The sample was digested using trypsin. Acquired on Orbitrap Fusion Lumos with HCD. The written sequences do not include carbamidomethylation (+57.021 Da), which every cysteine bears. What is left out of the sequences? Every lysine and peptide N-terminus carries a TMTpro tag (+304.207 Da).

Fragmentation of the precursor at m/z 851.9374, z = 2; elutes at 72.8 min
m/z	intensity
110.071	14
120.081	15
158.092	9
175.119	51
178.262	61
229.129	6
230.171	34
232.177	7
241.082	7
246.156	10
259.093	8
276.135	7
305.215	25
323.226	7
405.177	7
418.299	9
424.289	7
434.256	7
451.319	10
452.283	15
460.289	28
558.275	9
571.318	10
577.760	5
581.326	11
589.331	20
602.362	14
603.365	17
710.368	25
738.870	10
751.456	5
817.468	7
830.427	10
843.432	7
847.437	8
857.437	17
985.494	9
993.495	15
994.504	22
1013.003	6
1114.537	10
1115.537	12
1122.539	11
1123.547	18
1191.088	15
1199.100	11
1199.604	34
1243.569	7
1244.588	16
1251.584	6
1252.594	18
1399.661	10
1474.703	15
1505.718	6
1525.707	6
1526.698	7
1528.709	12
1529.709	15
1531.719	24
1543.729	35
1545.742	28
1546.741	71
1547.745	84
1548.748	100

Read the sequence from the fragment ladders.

Precursor at m/z 851.9374 and 2+, hence neutral mass 1701.860 Da.

y ladder, read from the C-terminal end, beginning with water plus a proton (19.018):
y1 175.119: +156.101 = R
y2 246.156: +71.037 = A
y4 460.289: +214.133 = a gap consistent with L/I + T
y5 589.331: +129.042 = E
y? 993.495: +404.164 = unidentified residues
y? 1122.539: +129.044 = E
y? 1251.584: +129.045 = E
From the last y ion to the intact peptide (MH+): 451.28 = F with the terminal +304.21

From a start of one proton (1.007), the b ions read from the N-terminal end:
b1 452.283: +451.276 = F with the terminal +304.21
b2 581.326: +129.043 = E
b3 710.368: +129.042 = E
b4 857.437: +147.069 = F
b5 985.494: +128.057 = Q
b6 1114.537: +129.043 = E
b7 1243.569: +129.032 = E

These singly charged ions give only part of the sequence: FEEFQEE<gap 214.133>AR.

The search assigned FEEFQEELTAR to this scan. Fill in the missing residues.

214.133 = LT (calculated 214.132)
Its calculated mass is 1701.853 Da, and the precursor gives 1701.860.

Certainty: very strong
Peak assignments: 175.119 (y1), 460.289 (y4), 305.215 (cleaved tag), 710.368 (b3), 589.331 (y5), 857.437 (b4), 452.283 (b1), 120.081 (F immonium), 993.495 (y8), 1115.537 (b6 M+1), 581.326 (b2), 1122.539 (y9), 571.318 (y5-H2O), 1114.537 (b6), 246.156 (y2), 158.092 (y1-NH3), 985.494 (b5), 1243.569 (b7), 405.177 (int(EFQ)), 424.289 (a1), 1251.584 (y10), 229.129 (y2-NH3)